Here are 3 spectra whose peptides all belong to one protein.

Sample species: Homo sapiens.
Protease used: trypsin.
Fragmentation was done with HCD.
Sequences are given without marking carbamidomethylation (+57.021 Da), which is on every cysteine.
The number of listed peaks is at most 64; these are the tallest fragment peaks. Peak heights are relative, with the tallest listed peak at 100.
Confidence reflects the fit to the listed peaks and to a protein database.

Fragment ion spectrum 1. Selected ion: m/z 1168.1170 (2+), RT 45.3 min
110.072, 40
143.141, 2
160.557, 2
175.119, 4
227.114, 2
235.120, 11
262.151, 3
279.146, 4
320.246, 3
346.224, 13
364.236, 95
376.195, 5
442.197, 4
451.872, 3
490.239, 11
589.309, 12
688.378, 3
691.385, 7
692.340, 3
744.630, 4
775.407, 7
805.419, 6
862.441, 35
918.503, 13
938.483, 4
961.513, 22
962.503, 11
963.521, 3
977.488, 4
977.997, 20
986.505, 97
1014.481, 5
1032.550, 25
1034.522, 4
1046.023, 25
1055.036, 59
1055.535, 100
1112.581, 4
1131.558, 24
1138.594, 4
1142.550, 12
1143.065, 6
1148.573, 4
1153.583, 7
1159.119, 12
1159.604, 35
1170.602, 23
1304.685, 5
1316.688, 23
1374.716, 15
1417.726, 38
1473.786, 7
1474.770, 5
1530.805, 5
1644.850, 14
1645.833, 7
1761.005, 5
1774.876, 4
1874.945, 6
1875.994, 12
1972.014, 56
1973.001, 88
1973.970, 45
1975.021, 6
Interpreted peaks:
| m/z | ion |
|---|---|
| 110.072 | imm. H |
| 175.119 | y1+ |
| 235.120 | int(HP) |
| 262.151 | y2+ |
| 346.224 | b3-H2O+ |
| 364.236 | b3+ |
| 376.195 | y3+ |
| 442.197 | int(PTEN) |
| 490.239 | y4+ |
| 589.309 | y5+ |
| 688.378 | y6+ |
| 691.385 | b6+ |
| 775.407 | y7+ |
| 805.419 | b7+ |
| 862.441 | y8+ |
| 918.503 | b8+ |
| 961.513 | y9+ |
| 977.488 | y18-H2O++ |
| 977.997 | y18-NH3++ |
| 986.505 | y18++ |
| 1032.550 | y10+ |
| 1046.023 | y19-H2O++ |
| 1055.036 | y19++ |
| 1055.535 | y19++ isotope |
| 1159.119 | parent-H2O++ |
| 1159.604 | parent-NH3++ |
| 1316.688 | y12+ |
| 1374.716 | b12+ |
| 1417.726 | y13+ |
| 1473.786 | b13+ |
| 1530.805 | y14+ |
| 1644.850 | y15+ |
| 1874.945 | y17+ |
| 1972.014 | y18+ |
| 1973.001 | y18+ isotope |
Possible identities:
1) LIHPTENITFHAVSSVVNNSR - 0.99

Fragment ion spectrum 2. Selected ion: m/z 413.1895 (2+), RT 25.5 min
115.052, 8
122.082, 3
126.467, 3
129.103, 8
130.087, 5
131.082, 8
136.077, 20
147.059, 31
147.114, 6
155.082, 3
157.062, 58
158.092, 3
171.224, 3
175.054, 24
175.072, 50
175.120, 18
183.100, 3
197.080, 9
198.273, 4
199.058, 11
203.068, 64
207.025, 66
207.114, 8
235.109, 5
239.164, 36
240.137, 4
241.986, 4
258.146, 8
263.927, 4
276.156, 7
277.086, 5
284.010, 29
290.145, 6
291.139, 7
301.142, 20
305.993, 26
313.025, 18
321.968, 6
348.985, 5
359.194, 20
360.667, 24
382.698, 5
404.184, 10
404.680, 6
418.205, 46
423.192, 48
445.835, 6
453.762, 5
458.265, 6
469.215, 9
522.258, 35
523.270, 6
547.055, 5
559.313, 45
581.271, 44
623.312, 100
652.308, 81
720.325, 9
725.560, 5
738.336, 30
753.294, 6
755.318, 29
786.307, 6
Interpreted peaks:
| m/z | ion |
|---|---|
| 129.103 | y1-H2O+ |
| 130.087 | y1-NH3+ |
| 147.114 | y1+ |
| 175.072 | a2+ |
| 203.068 | b2+ |
| 258.146 | y2-H2O+ |
| 276.156 | y2+ |
| 359.194 | y3-CH4SO+ |
| 360.667 | y6-H2O++ |
| 404.184 | parent-H2O++ |
| 404.680 | parent-NH3++ |
| 423.192 | y3+ |
| 458.265 | y4-CH4SO+ |
| 522.258 | y4+ |
| 559.313 | y5-CH4SO+ |
| 623.312 | y5+ |
| 720.325 | y6-H2O+ |
| 738.336 | y6+ |
Possible identities:
1) SDTVM[Oxidation]EK - 0.99

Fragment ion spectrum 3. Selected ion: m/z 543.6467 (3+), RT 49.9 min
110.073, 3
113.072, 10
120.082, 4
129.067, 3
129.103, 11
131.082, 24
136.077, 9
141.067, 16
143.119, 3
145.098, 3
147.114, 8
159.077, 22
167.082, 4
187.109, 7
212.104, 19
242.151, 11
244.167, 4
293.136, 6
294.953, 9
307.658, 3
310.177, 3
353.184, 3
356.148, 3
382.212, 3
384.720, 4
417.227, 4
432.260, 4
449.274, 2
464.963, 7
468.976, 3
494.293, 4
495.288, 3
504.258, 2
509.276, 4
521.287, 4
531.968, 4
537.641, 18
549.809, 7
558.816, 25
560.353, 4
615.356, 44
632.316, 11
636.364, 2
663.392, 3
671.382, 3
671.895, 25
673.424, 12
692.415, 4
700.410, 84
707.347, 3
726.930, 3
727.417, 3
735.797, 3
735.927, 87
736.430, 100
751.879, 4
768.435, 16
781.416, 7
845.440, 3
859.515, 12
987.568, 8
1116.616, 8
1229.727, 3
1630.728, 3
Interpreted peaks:
| m/z | ion |
|---|---|
| 129.067 | int(AG) |
| 129.103 | y1-H2O+ |
| 131.082 | a2+ |
| 141.067 | b2-H2O+ |
| 147.114 | y1+ |
| 159.077 | b2+ |
| 212.104 | b3-H2O+ |
| 242.151 | int(AGL) |
| 382.212 | b5-H2O+ |
| 432.260 | y3+ |
| 494.293 | y7++ |
| 495.288 | b6-H2O+ |
| 537.641 | parent-H2O+++ |
| 549.809 | y8-H2O++ |
| 558.816 | y8++ |
| 560.353 | y4+ |
| 615.356 | y9++ |
| 663.392 | y10-NH3++ |
| 671.895 | y10++ |
| 673.424 | y5+ |
| 700.410 | y11++ |
| 726.930 | y12-H2O++ |
| 727.417 | y12-NH3++ |
| 735.927 | y12++ |
| 736.430 | y12++ isotope |
| 859.515 | y6+ |
| 987.568 | y7+ |
| 1116.616 | y8+ |
Possible identities:
1) GTAGLLEQWLKREK - 0.99

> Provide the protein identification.
Abasic site processing protein HMCES (HMCES, Q96FZ2).

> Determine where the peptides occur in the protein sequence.
SDTVMEK (99-105), LIHPTENITFHAVSSVVNNSR (240-260), GTAGLLEQWLKREK (329-342).

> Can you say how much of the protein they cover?
The peptides cover 42 of the 354 residues, i.e. 12%.